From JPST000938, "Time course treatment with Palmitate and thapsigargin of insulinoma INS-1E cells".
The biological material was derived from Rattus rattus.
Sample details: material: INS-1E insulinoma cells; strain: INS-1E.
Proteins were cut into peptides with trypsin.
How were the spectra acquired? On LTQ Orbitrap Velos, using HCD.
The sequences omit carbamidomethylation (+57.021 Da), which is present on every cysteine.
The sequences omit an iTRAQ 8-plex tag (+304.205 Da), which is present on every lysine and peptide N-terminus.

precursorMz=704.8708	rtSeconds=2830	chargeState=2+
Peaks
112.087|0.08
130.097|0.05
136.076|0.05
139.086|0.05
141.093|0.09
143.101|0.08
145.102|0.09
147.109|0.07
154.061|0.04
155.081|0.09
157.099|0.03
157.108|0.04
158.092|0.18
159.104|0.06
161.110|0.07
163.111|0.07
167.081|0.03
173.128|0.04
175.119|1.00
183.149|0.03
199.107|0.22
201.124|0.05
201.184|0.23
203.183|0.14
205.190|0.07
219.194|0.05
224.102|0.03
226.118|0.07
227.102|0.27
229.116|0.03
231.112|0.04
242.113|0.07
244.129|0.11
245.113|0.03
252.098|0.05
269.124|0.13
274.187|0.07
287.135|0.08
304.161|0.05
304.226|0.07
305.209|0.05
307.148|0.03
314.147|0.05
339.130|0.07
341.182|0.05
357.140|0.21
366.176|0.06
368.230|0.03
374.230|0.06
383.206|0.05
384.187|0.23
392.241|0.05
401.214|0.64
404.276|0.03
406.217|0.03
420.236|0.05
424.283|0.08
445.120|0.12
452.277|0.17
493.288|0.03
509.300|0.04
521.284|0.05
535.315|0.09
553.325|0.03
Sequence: FTVPGSDPER
ID confidence: 99%
Chemical formula: C55[13C]7H97N16[15N]O20
Matched intensity: 59%
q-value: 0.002
Measured neutral mass: 1407.727 Da
Identified fragments: 175.119 = y1 | 401.214 = y3 | 227.102 = int(PE) | 384.187 = y3-NH3 | 199.107 = int(PE-CO) | 357.140 = int(PGSD) | 158.092 = y1-NH3 | 452.277 = b1 | 535.315 = b2-H2O | 155.081 = int(PG) | 112.087 = immonium R-NH3 | 424.283 = a1 | 287.135 = y2-NH3 | 242.113 = int(PGS) | 341.182 = int(VPGS) | 383.206 = y3-H2O | 304.161 = y2 | 305.209 = whole tag | 201.124 = int(TV) | 157.108 = y1-H2O | 173.128 = int(TV-CO) | 553.325 = b2 | 224.102 = int(PGS-H2O)